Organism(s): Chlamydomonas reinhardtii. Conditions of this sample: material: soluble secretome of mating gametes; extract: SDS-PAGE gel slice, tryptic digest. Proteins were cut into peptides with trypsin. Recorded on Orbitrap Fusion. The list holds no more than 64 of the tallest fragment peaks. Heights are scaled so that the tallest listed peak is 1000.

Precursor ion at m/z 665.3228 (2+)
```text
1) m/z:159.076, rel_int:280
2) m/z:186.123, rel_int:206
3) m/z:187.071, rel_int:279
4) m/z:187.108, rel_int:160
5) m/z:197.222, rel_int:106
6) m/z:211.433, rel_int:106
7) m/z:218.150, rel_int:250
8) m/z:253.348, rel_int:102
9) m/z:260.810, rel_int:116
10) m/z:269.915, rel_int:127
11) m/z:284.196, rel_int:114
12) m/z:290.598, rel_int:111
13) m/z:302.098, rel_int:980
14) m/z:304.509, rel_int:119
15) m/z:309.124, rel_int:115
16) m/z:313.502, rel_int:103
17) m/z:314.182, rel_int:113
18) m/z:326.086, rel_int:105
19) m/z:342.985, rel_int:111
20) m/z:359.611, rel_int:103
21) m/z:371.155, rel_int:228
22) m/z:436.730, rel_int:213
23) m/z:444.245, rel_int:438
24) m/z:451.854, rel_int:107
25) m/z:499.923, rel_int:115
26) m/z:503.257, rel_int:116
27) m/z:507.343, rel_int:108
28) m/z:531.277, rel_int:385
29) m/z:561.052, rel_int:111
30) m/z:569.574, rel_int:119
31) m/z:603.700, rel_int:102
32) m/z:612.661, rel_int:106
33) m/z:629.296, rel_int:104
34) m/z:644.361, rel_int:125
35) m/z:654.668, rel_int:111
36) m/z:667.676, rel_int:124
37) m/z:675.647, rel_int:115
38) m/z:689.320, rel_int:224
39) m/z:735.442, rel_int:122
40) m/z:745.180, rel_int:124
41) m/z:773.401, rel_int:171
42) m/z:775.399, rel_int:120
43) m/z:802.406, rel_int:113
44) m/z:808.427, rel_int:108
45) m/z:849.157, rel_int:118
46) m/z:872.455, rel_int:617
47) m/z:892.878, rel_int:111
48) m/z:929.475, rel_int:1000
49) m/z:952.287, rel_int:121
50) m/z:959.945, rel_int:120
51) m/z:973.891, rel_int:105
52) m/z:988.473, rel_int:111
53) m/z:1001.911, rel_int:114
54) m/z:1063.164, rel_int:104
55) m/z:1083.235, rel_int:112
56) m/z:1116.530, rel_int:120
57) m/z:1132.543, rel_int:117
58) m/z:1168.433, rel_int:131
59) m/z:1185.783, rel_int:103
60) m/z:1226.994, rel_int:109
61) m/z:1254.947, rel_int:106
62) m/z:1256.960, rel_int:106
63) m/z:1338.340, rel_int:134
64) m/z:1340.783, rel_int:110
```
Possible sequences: {"DADVGPMISPEAK": "99%"}
PTMs: none
Elemental formula: C56H92N14O21S
Theoretical neutral mass: 1328.6282 Da
Matched intensity: 42%
Bonds covered: 9 of 12
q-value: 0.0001
Source protein: methylmalonate-semialdehyde dehydrogenase (CoA acylating) (CHLRE_16g675650v5, A8J3L9)
Taxon: Chlamydomonas reinhardtii
Precursor neutral mass: 1328.631 Da
What each peak is: 159.08 a(2); 187.07 b(2); 218.15 y(2); 302.10 b(3); 436.73 y(8)++; 444.25 y(4); 531.28 y(5); 644.36 y(6); 775.40 y(7); 872.46 y(8); 929.48 y(9)